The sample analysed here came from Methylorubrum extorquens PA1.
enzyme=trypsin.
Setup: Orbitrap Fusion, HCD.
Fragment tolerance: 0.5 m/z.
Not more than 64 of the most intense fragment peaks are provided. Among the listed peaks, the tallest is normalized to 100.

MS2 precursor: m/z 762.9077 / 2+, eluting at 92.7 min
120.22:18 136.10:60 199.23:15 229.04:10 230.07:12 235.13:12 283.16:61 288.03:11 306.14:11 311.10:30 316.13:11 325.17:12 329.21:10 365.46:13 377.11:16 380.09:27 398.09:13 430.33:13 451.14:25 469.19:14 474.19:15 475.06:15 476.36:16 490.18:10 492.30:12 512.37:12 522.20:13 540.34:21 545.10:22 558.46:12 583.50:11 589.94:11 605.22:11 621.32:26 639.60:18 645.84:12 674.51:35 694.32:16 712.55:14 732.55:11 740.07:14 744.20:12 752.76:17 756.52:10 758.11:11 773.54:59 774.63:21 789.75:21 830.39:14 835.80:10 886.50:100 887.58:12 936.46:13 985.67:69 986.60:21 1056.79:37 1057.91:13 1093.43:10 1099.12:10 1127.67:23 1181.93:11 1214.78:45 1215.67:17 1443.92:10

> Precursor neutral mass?
1523.801 Da, where the mass equals 2 times (m/z − 1.00728).

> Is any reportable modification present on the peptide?
No.

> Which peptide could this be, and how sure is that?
{"YFSAAVLVEDAIAR": 0.99}

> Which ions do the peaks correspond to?
120.22 F immonium, 283.16 a2, 311.10 b2, 398.09 b3, 430.33 y4, 469.19 b4, 512.37 a5, 522.20 b5-H2O, 540.34 b5, 621.32 b6-H2O, 639.60 b6, 674.51 y6, 756.52 y7-NH3, 773.54 y7, 774.63 y7 isotope, 886.50 y8, 887.58 y8 isotope, 985.67 y9, 986.60 y9 isotope, 1056.79 y10, 1057.91 y10 isotope, 1127.67 y11, 1214.78 y12, 1215.67 y12 isotope